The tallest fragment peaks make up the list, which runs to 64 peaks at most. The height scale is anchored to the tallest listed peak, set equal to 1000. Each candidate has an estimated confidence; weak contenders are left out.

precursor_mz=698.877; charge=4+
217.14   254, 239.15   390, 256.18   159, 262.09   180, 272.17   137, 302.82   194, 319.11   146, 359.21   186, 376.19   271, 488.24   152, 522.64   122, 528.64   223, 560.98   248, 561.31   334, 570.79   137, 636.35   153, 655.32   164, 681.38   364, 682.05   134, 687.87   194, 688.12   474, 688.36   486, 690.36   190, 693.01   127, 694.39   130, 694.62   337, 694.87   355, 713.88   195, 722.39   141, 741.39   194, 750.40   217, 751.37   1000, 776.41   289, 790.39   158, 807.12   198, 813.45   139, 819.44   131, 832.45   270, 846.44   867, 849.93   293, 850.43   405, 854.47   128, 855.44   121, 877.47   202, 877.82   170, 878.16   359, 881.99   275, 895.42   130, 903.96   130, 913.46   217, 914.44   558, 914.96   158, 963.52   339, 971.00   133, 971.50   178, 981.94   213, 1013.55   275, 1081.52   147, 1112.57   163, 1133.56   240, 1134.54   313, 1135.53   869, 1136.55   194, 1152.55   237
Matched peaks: y6 at 751.37, y6(2+) at 376.19, y7 at 850.43, y9 at 1112.57, y13(2+) at 776.41, y14(2+) at 849.93, y15(2+) at 914.44, y16(2+) at 971.00, y21(3+) at 846.44, b2 at 256.18, b13(3+) at 522.64, b14(3+) at 560.98, b17(3+) at 681.38, y7-H2O at 832.45, b2-NH3 at 239.15, b6-NH3 at 722.39, b15-NH3(2+) at 881.99, b16-NH3(2+) at 963.52, parent-NH3(4+) at 694.62, b14(3+) M+1 at 561.31, parent-NH3(4+) M+1 at 694.87, y16(2+) M+1 at 971.50
Likeliest peptide: VRPTREILEFPARDVYVPNTTYR [0.90]
Mods: none
Bond coverage: 9 of 22
From protein: Dedicator of cytokinesis protein 7 (Dock7, Q8R1A4)
Location: 539-561
Species: Mus musculus

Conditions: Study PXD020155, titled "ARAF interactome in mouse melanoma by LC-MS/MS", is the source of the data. The sample was prepared from Mus musculus. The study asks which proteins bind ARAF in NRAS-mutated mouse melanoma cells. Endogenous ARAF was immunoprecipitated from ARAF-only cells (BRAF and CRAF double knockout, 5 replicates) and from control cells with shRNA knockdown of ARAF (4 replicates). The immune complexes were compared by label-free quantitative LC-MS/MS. Sample details: strain: NRAS-mutated mouse melanoma cells; material: cultured melanoma cells; medium: HAM F-12 with 10% fetal bovine serum; extract: anti-ARAF immunoprecipitation, on-bead tryptic digest. For digestion, trypsin was used. Run on Q Exactive HF-X, fragmented with HCD.